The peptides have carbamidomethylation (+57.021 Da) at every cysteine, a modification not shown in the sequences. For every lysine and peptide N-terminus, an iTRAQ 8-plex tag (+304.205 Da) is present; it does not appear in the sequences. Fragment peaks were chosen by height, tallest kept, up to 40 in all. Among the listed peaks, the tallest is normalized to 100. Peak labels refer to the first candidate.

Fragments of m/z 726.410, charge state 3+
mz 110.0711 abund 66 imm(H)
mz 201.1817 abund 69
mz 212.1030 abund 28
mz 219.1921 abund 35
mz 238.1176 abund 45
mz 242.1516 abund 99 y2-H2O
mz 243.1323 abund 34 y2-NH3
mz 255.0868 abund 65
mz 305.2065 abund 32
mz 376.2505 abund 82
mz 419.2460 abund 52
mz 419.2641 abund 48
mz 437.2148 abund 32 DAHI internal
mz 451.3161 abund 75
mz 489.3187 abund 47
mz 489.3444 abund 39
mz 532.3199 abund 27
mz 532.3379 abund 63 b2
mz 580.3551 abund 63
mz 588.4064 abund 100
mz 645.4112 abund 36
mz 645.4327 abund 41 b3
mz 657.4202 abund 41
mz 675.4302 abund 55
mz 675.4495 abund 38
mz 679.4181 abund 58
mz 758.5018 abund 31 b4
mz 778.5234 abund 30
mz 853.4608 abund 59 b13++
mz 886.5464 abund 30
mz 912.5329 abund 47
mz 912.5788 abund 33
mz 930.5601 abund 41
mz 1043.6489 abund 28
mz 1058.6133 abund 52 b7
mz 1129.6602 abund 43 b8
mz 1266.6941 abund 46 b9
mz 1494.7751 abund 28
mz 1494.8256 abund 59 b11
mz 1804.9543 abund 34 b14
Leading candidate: NLILQGDAHIDPNVLQL 99%
Modified residues: only the fixed ones
Elemental formula: C90[13C]7H161N26[15N]O29
Explained intensity: 34%
Backbone bonds with an ion: 9 of 16
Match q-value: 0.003
Order not fixed by the main ion series: N1-L2, Q5-D7, I10-D11, P12-N13, L15-L17

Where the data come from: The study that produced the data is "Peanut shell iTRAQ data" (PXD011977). Taxonomy: Arachis hypogaea. Recorded for this sample: run type: fraction series; material: shell; extract: high-pH reversed-phase peptide fraction; itraq channels: mixed treatment conditions. Cleavage enzyme: trypsin. For these measurements the instrument was TripleTOF 5600.